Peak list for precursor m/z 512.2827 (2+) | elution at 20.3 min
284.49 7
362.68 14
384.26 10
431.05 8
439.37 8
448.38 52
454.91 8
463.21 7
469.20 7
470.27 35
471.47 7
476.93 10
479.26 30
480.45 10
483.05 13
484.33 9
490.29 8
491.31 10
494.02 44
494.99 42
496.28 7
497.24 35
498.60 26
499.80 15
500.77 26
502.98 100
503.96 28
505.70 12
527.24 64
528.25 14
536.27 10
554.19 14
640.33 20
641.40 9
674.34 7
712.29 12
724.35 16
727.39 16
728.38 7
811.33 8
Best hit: AGPASIGPTPR (confidence 99%)
Molecular formula: C44H74N14O14
Error: -0.0 ppm
Intensity explained: 60%
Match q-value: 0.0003
Organism: Chlamydomonas reinhardtii
Neutral mass: 1022.551 Da
Peak annotations:
ion	m/z
precursor-18^2	502.98
y(5)	527.24
y(9)^2	448.38
b(6)	497.24
y(4)	470.27
b(6)-18	479.26
y(6)	640.33
a(9)	724.35
y(7)	727.39
y(5) M+1	528.25
b(7)	554.19
b(6)-18 M+1	480.45
y(10)^2	476.93
b(7)-18	536.27
b(5)	384.26
y(6) M+1	641.40
y(9)-18^2	439.37
y(4) M+1	471.47
a(6)	469.20
y(7) M+1	728.38

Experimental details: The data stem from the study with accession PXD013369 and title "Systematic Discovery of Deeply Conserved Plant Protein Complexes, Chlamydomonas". Organism of origin: Chlamydomonas reinhardtii. Sample conditions: run type: fraction series; material: whole cells; fraction: 50. Digestion enzyme: trypsin. Ions fragmented via CID. Fragments were measured at unit resolution, so match them within 0.5 m/z.